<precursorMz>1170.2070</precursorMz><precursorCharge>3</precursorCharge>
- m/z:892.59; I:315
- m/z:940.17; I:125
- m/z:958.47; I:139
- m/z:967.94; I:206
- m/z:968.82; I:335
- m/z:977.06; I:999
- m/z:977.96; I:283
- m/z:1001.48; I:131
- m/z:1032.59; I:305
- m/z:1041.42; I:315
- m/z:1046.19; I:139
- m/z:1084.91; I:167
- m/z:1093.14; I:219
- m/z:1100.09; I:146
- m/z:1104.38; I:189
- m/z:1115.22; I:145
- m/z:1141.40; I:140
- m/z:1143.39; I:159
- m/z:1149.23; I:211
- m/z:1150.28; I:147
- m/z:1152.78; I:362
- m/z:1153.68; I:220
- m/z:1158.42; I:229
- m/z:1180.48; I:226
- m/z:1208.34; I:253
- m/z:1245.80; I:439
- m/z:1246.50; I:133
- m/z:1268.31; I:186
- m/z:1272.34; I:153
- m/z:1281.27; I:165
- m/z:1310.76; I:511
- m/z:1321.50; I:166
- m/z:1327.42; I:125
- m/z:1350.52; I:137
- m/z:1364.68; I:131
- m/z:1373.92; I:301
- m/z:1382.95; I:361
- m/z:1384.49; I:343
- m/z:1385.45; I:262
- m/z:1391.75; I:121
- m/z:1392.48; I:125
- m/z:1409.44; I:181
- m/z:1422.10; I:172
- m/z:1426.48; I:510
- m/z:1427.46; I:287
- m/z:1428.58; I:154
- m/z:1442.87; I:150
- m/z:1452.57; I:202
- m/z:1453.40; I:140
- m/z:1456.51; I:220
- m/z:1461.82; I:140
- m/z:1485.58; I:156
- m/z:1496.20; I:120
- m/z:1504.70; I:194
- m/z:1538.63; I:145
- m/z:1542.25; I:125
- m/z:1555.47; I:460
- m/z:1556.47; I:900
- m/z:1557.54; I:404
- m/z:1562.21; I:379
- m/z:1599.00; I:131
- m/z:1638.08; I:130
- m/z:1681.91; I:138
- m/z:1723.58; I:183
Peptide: VVLNN(deam)GEYEFNFEPASQNAGFSNSFSASNPAAK
Estimated confidence: 0.65
Close rivals: VVLNNGEYEFN(deam)FEPASQNAGFSNSFSASNPAAK [0.15]; VVLN(deam)NGEYEFNFEPASQNAGFSNSFSASNPAAK [0.10]
These differ only in where the modification sits.
Observed mass: 3507.599 Da
Fragment assignments under the best match: 892.59: y18++ or y9+, 977.06: y20++, 1041.42: y21++, 1115.22: y22++, 1180.48: y12+, 1208.34: b22++, 1245.80: y24++, 1327.42: y13+, 1382.95: b25++, 1384.49: y14+, 1385.45: y14+ isotope, 1391.75: y26++, 1409.44: b12-H2O+, 1426.48: b26++, 1456.51: y27++, 1461.82: b27++, 1496.20: b28-H2O++, 1542.25: y29++, 1556.47: b13+, 1557.54: b13+ isotope, 1562.21: b29++, 1599.00: y30++, 1681.91: b32++

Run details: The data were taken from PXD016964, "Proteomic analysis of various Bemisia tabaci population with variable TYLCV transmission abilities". Source species: Bemisia tabaci. The sample: material: whole adult insects; medium: cotton seedlings. The proteins underwent trypsin digestion. Spectra were acquired on LTQ Orbitrap Velos. MS2 resolution: low (0.5 m/z tolerance).